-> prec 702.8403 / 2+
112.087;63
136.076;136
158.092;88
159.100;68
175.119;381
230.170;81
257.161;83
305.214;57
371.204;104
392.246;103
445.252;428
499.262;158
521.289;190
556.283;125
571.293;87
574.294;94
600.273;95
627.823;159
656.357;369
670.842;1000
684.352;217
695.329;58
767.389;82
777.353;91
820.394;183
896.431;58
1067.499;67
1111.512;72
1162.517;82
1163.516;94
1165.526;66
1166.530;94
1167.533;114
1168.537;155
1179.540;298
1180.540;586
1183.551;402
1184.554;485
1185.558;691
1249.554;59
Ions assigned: 175.119 is y1 +R, 445.252 is y4 +GNV, 574.294 is y5 +E, 392.246 is b1 +(+304.21)-S, 521.289 is b2 +E, 684.352 is b3 +Y, 158.092 is y1-NH3, 257.161 is y2-NH3, 371.204 is y3-NH3, 556.283 is y5-H2O, 820.394 is y7-CH4SO, 767.389 is b4-CH4SO, 896.431 is b5-CH4SO, 1067.499 is b7-CH4SO, 656.357 is a3, 670.842 is parent-CH4SO^2, 112.087 is imm(R-NH3), 136.076 is imm(Y), 305.214 is whole tag
Possible identities:
1) (+304.21)-SEYM(+15.99)EGNVR (99%)
Modifications: a TMTpro tag on the N-terminus and oxidation on M4 | Calculated monoisotopic mass: 1403.6676 Da | Matched intensity: 49% | Cleavages seen: 6 of 8 | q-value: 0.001 | Protein match: Aminopeptidase N (ANPEP, P15144) | Residues: 196-204 | Species: Homo sapiens | Measured neutral mass: 1403.666 Da | Order not shown by the fragments: G6-V8

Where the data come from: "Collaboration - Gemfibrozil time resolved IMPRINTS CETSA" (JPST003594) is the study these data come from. The sample was obtained from Homo sapiens. Time-resolved IMPRINTS-CETSA (thermal shift proteomics) study of PC3 prostate cancer cells treated with 1 mM gemfibrozil, to find proteins whose thermal stability changes over time after treatment. DMSO control and four treatment times (30 min, 2 h, 6 h, 12 h) in three biological replicates were TMT16-multiplexed per heating temperature and fractionated before LC-MS. Conditions of this sample: strain: PC3; fraction: 18. Proteins were cut into peptides with trypsin. Mass spectrometer: Q Exactive. Fragmentation method: HCD.